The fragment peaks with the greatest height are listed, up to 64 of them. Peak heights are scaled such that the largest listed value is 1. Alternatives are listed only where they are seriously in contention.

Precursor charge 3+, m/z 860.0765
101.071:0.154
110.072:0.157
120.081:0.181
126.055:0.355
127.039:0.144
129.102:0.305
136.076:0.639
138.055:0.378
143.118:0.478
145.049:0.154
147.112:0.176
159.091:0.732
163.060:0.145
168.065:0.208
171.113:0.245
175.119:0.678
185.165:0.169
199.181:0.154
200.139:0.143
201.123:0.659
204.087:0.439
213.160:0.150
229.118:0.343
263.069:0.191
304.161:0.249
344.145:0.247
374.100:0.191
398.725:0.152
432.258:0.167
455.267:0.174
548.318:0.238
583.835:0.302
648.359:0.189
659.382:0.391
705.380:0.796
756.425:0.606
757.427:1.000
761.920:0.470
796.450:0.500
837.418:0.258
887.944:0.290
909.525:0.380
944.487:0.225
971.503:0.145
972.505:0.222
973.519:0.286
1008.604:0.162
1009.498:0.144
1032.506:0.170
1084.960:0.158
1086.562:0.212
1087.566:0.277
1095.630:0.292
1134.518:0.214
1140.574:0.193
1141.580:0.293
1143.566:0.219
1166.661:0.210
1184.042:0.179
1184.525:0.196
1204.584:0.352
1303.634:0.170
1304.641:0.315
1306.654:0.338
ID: VEDM(+15.99)AELTC(+47.98)LNEASVLHNLKER
Assignment confidence: probable, 90%
Theoretical neutral mass: 2577.2051 Da; Precursor mass error: +1.0 ppm; Explained intensity: 40%; Backbone bonds with an ion: 17 of 21; Protein match: Myosin-9 (Myh9, Q8VDD5); Protein's organism: Mus musculus; Neutral mass: 2577.208 Da; Residues whose order the peaks leave open: V1-E2, M4-E6, N18-L19
Identified fragments:
110.072: imm(H)
175.119: y1
201.123: a2
229.118: b2
304.161: y2
344.145: b3
398.725: y6++
432.258: y3
455.267: y7++
548.318: y9++
583.835: y10++
648.359: y11++
659.382: y5
705.380: y12++
761.920: y13++
796.450: y6
837.418: y14++
887.944: y15++
909.525: y7
944.487: y16++
1008.604: y8
1095.630: y9
1166.661: y10

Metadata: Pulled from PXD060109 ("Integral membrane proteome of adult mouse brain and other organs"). Organism: Mus musculus. Conditions of this sample: genotype: wild type; material: lung; extract: integral membrane fraction (carbonate-extracted); time: adult. Proteolytic enzyme: trypsin.